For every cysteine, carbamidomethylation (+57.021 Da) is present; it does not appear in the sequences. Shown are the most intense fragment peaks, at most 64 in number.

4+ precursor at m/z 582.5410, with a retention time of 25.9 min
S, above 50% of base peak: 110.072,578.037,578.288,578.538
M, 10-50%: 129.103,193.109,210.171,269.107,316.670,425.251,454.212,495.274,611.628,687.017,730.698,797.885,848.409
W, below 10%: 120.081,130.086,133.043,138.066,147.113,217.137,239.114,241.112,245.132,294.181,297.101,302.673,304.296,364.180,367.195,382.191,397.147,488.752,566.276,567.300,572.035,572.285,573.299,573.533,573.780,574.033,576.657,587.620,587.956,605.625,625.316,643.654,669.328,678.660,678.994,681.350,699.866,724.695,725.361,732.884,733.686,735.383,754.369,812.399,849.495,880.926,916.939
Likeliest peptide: HMLIHTSVRPYQCHICFK
Chance of being right: 0.99
Intensity explained: 77% | Bonds covered: 12 of 17 | From protein: Zinc finger protein 710 (ZNF710, Q8N1W2) | Taxon: Homo sapiens | Neutral mass: 2326.135 Da | Order not fixed by the main ion series: V8-C13
Fragment matches:
110.072,immonium H
120.081,immonium F
129.103,y1-18
130.086,y1-17
133.043,immonium C(cam)
147.113,y1
239.114,internal-HT
241.112,a2
245.132,b6(3+)
269.107,b2
294.181,y2
316.670,b5(2+)
364.180,b3-18
367.195,b6(2+)
382.191,b3
454.212,y3
495.274,b4
567.300,y4
578.037,prec-18(4+)
578.288,prec-17(4+)
578.538,prec-17(4+) 13C
587.620,b14(3+)
611.628,y14(3+)
625.316,b15(3+)
678.660,b16(3+)
678.994,b16(3+) 13C
687.017,y16(3+)
730.698,y17(3+)
754.369,y11(2+)
797.885,y12(2+)
812.399,b13(2+)
848.409,y13(2+)
880.926,b14(2+)
916.939,y14(2+)

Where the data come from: The sample is from Homo sapiens. The sample: strain: U2OS; material: cells; method: Q Exactive HF; fraction: F6. Digest: trypsin. Precursor fragmentation: HCD.